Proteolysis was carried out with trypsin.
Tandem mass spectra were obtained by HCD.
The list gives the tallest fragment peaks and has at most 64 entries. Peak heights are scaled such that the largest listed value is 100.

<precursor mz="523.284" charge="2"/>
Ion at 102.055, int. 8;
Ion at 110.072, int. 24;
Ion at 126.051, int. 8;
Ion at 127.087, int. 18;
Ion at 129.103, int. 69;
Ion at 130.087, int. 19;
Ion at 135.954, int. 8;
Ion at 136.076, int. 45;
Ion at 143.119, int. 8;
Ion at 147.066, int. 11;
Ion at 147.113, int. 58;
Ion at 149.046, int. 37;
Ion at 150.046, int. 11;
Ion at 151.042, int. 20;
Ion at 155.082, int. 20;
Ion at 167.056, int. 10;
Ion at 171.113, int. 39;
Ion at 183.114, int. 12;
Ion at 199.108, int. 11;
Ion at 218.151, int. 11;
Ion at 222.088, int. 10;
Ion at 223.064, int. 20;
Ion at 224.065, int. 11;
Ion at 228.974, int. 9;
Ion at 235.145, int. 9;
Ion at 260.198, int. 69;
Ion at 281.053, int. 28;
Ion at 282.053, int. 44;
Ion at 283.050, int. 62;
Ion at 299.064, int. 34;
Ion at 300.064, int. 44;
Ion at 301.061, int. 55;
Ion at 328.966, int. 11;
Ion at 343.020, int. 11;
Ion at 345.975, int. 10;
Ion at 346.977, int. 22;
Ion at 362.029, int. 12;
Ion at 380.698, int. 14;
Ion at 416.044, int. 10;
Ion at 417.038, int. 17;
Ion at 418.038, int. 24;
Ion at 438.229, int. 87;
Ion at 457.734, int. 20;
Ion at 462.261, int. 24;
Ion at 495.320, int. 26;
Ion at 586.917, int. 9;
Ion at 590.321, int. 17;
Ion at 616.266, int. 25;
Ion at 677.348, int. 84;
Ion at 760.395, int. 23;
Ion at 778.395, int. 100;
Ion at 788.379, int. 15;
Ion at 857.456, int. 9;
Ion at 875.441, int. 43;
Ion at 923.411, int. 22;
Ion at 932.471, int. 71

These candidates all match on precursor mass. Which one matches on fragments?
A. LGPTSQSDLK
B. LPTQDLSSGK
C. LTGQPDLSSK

Answer: A (LGPTSQSDLK).

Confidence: 99%
Annotated peaks: {"int GP-CO": 127.087, "y1-H2O": 129.103, "y1-NH3": 130.087, "a2": 143.119, "y1": 147.113, "int GP": 155.082, "b2": 171.113, "int PT": 199.108, "y2": 260.198, "y7-H2O(2+)": 380.698, "y8(2+)": 438.229, "y9-H2O(2+)": 457.734, "y4": 462.261, "y5": 590.321, "y6": 677.348, "y7": 778.395, "y8": 875.441, "y9": 932.471}